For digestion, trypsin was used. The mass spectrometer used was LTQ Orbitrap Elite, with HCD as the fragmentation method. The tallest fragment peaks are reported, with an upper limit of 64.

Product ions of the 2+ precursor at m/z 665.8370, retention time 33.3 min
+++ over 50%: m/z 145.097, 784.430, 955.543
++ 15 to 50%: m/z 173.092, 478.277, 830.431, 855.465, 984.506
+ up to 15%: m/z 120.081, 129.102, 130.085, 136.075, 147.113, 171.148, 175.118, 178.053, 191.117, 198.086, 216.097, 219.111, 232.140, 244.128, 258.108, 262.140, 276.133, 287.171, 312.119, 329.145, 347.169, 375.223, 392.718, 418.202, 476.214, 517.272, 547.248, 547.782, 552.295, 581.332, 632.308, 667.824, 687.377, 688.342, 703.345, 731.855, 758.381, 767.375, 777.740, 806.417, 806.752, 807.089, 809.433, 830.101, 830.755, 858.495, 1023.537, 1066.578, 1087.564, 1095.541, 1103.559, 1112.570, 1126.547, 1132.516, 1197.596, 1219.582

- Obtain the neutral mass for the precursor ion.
  1329.659 Da, found by subtracting 1.00728 from the m/z and multiplying the difference by 2.

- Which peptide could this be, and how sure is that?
  AFQEAPGLVADGR
P(correct): 99%

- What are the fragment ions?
  120.081 = imm(F) | 175.118 = y1 | 191.117 = a2 | 219.111 = b2 | 232.140 = y2 | 329.145 = QEA internal | 347.169 = b3 | 392.718 = y8++ | 418.202 = y4 | 476.214 = b4 | 517.272 = y5 | 547.248 = b5 | 547.782 = y11-H2O++ | 687.377 = y7 | 784.430 = y8 | 855.465 = y9 | 984.506 = b10 | 1095.541 = y11-NH3 | 1112.570 = y11